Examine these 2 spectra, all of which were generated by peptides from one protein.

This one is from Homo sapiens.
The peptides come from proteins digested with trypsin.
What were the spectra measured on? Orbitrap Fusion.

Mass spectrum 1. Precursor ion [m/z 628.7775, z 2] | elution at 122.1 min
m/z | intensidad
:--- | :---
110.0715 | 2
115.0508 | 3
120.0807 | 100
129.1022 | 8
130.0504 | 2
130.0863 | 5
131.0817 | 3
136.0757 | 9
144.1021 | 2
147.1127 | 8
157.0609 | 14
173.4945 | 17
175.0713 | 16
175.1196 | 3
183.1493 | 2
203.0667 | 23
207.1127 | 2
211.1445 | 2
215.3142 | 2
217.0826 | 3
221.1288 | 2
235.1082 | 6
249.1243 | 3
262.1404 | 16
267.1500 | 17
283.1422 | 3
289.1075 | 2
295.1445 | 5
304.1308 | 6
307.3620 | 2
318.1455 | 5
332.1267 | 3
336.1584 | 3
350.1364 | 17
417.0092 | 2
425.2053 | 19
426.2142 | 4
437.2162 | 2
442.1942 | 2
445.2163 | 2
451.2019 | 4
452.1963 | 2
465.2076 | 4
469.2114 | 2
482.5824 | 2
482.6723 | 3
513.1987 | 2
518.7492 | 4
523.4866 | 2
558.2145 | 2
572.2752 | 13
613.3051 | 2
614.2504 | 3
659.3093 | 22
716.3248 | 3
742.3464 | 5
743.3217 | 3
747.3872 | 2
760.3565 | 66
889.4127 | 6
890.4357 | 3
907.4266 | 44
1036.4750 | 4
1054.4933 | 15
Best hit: SDFFTSFYDK
Confidence: very high
Peak assignments: immonium F 120.0807, y1-H2O 129.1022, y1-NH3 130.0863, immonium Y 136.0757, y1 147.1127, a2 175.0713, b2 203.0667, int SF-CO 207.1127, int FT-CO 221.1288, int SF 235.1082, int FT 249.1243, y2 262.1404, int FF-CO 267.1500, int FF 295.1445, int FTS-H2O 318.1455, b3-H2O 332.1267, int FTS 336.1584, b3 350.1364, y3 425.2053, y7-H2O++ 445.2163, int SFYD 513.1987, y8-H2O++ 518.7492, y4 572.2752, y5 659.3093, y6-H2O 742.3464, y6-NH3 743.3217, y6 760.3565, y7-H2O 889.4127, y7 907.4266, y8-H2O 1036.4750, y8 1054.4933

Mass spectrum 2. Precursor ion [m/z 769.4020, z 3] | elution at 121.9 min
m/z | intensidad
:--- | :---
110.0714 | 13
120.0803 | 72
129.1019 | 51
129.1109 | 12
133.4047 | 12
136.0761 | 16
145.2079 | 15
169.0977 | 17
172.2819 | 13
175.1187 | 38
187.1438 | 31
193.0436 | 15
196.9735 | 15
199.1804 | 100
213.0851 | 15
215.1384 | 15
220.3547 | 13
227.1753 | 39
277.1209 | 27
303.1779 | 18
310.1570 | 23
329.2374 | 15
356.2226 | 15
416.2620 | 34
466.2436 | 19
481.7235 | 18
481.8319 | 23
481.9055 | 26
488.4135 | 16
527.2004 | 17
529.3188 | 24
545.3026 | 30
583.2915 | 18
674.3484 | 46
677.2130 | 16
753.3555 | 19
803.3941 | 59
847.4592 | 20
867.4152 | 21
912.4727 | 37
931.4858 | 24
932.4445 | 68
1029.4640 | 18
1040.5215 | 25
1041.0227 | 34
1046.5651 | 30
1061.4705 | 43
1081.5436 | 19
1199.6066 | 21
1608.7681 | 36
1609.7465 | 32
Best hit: LIETLKPFGVFEEEEELQR
Confidence: very high
Peak assignments: immonium F 120.0803, y1 175.1187, int TL-CO 187.1438, a2 199.1804, int TL 215.1384, b2 227.1753, int FE 277.1209, y2 303.1779, b3 356.2226, y3 416.2620, y4 545.3026, y5 674.3484, y6 803.3941, y7 932.4445, y17++ 1040.5215, y17++ isotope 1041.0227, y8 1061.4705, y13 1608.7681

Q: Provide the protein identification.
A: Poly(A) polymerase alpha (PAPOLA, P51003).

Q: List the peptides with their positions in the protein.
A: LIETLKPFGVFEEEEELQR (42-60), SDFFTSFYDK (127-136).

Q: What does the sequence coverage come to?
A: The peptides include 29 of the 745 residues of the protein (4%).